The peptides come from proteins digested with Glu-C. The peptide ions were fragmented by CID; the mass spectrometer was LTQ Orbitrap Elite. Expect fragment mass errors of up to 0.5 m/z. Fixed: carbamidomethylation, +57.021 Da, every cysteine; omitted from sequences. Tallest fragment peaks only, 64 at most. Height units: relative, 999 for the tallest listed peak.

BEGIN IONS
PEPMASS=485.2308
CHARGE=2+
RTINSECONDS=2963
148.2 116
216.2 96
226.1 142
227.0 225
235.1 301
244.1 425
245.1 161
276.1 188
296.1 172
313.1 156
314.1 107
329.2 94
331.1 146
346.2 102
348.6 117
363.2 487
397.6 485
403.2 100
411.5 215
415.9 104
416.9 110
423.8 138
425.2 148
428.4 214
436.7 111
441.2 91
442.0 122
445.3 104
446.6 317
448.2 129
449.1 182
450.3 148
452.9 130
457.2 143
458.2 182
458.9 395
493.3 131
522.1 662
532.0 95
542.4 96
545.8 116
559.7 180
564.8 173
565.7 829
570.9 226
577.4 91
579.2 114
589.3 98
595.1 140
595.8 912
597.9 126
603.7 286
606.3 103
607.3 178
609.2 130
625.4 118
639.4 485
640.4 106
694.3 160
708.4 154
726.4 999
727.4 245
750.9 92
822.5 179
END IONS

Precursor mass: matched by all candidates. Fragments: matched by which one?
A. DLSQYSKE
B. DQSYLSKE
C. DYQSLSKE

The answer is B, DQSYLSKE. Matched b and y ions: 7 for A, 11 for B and 8 for C.

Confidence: 99%
Assigned peaks:
m/z 148.2: y1
m/z 276.1: y2
m/z 363.2: y3
m/z 639.4: y5
m/z 726.4: y6
m/z 244.1: b2
m/z 331.1: b3
m/z 607.3: b5
m/z 694.3: b6
m/z 822.5: b7
m/z 346.2: y3-NH3
m/z 708.4: y6-H2O
m/z 226.1: b2-H2O
m/z 227.0: b2-NH3
m/z 313.1: b3-H2O
m/z 589.3: b5-H2O
m/z 640.4: y5 isotope
m/z 727.4: y6 isotope